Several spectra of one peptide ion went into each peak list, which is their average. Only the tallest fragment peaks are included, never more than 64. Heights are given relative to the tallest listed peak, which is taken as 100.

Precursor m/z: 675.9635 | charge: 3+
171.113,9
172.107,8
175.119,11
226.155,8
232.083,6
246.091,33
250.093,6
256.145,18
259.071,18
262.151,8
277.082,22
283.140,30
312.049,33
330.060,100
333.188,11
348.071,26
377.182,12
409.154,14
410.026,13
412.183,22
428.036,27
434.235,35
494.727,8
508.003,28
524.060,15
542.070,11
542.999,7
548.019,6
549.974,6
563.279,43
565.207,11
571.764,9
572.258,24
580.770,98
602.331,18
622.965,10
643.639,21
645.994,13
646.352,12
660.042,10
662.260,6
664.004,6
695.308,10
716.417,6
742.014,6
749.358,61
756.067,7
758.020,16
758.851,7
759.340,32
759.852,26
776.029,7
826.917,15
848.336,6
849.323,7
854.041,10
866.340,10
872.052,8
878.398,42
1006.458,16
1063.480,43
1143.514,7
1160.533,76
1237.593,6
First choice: MNYSSPWPGQEWETASR
Conf.: confident, 99%
Calculated mass: 2024.8687 Da
Protein match: Galactitol 1-phosphate 5-dehydrogenase (gatD, P0A9S3)
Protein positions: 288-304
Species: Escherichia coli
Residues whose order the peaks leave open: M1-N2, S4-W7
Peaks accounted for: y10++ at 580.770; y10+ at 1160.533; y6+ at 749.358; y5+ at 563.279; y9+ at 1063.480; y7+ at 878.398; y4+ at 434.235; b2+ at 246.091; PGQ internal at 283.140; y10-NH3++ at 572.258; PGQE internal at 412.183; y8+ at 1006.458; b3+ at 409.154; y1+ at 175.119; y3+ at 333.188; b5-H2O+ at 565.207; PWPGQE internal at 695.308; y10-H2O++ at 571.764; y2+ at 262.151; y8-H2O++ at 494.727; b7-NH3+ at 849.323; y10-NH3+ at 1143.514; b7-H2O+ at 848.336; b6-H2O+ at 662.260

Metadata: The sample originates from Escherichia coli. MS/MS fragmentation: HCD.